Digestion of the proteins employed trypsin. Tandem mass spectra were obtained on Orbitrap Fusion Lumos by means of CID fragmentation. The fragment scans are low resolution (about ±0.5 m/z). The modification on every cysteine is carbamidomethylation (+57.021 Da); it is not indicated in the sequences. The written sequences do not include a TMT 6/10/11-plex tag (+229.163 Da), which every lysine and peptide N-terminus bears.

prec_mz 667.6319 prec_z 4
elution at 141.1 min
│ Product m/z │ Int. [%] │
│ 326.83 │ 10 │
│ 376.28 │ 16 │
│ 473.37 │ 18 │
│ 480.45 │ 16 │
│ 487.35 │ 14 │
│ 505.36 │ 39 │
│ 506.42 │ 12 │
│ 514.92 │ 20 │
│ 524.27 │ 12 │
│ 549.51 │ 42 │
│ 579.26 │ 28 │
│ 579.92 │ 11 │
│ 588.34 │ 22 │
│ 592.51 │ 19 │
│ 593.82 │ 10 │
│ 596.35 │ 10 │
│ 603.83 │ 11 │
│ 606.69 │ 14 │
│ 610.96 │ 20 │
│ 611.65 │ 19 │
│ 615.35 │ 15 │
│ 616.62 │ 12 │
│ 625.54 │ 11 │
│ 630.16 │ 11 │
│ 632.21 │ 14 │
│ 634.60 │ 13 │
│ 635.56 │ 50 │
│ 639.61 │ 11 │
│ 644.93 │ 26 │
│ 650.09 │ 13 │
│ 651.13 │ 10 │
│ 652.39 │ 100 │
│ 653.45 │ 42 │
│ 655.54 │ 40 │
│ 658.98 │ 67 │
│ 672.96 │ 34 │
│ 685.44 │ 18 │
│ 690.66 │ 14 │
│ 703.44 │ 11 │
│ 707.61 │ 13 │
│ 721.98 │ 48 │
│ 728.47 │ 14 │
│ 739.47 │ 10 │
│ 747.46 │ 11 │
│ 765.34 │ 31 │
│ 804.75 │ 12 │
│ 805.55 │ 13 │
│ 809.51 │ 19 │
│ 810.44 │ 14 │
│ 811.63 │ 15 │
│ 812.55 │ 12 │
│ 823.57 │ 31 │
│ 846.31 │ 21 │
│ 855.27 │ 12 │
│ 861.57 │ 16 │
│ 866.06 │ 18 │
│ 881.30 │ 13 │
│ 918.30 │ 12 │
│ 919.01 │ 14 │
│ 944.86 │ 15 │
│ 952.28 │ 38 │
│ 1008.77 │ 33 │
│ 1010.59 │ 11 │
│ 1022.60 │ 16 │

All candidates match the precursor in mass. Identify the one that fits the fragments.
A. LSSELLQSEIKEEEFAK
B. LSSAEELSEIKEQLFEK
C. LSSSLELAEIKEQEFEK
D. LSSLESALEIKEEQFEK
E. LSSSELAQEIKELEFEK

LSSAEELSEIKEQLFEK, choice B. Matched b and y ion counts: 1 for A, 15 for B, 8 for C, 8 for D and 9 for E.

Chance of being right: 99%
Assigned peaks: 652.39 = y3; 653.45 = y3+i; 505.36 = y2; 952.28 = b13²⁺; 1008.77 = b14²⁺; 765.34 = y4; 823.57 = b11²⁺; 644.93 = b10²⁺; 588.34 = b4 or b9²⁺; 376.28 = y1; 1022.60 = y6; 811.63 = y9²⁺; 855.27 = y10²⁺; 506.42 = y2+i